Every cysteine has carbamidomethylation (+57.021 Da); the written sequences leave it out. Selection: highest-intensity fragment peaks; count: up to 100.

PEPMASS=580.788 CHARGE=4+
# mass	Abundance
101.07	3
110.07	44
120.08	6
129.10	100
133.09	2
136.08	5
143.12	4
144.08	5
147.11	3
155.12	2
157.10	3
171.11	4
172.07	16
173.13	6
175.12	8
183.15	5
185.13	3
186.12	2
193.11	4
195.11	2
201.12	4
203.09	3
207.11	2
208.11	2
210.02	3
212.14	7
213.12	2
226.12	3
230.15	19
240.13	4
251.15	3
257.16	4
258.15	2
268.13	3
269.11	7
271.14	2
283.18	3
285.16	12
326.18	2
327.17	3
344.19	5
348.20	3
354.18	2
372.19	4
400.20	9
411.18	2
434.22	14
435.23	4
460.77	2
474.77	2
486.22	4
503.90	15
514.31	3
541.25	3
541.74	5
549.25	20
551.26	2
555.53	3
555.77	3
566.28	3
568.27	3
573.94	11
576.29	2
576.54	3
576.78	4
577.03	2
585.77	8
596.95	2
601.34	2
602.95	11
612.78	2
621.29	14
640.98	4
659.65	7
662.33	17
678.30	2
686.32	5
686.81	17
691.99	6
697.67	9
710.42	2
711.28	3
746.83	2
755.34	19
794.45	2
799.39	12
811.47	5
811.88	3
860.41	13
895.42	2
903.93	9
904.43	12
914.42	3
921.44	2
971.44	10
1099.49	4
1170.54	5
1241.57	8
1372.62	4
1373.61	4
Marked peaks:
175.12	y1
434.22	y3
549.25	y4
662.33	y5
799.39	y6
400.20	y6^2
914.42	y7
971.44	y8
486.22	y8^2
1099.49	y9
1170.54	y10
585.77	y10^2
1241.57	y11
621.29	y11^2
1372.62	y12
686.81	y12^2
755.34	y13^2
503.90	y13^3
811.88	y14^2
860.41	y15^2
573.94	y15^3
903.93	y16^2
602.95	y16^3
659.65	y18^3
697.67	y19^3
555.53	y20^4
230.15	b2
344.19	b3
601.34	b6
811.47	b8
474.77	b9^2
257.16	y2-NH3
541.25	y9-H2O^2
541.74	y9-NH3^2
612.78	y11-NH3^2
678.30	y12-NH3^2
746.83	y13-NH3^2
895.42	y16-NH3^2
212.14	b2-H2O
213.12	b2-NH3
326.18	b3-H2O
327.17	b3-NH3
794.45	b8-NH3
576.54	p-NH3^4
143.12	internal GL-CO
144.08	internal NG-CO
171.11	internal GL
172.07	internal NG
173.13	internal LS-CO
201.12	internal LS
203.09	internal MA
240.13	internal GLS-H2O
251.15	internal IH
258.15	internal GLS
269.11	internal HM
271.14	internal AAQ
285.16	internal NGL
348.20	internal PIH
372.19	internal NGLS
411.18	internal HMAA
101.07	Q immonium
110.07	H immonium
576.78	p-NH3^4 13C
577.03	p-NH3^4 13C2
904.43	y16^2 13C
Match: TKNGLSPIHMAAQGDHLDCVR
Estimated confidence: almost certain, 98%
Other possibilities: none in contention
Modifications: only the fixed ones
Molecular formula: C96H158N32O31S2
Monoisotopic mass: 2319.1212 Da
Explained intensity: 70%
Bond coverage: 18 of 20
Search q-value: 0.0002
Stretches of unproven order: G4-L5, C19-V20

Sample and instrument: Protein digestion was performed with trypsin. Instrument used: Q Exactive Plus.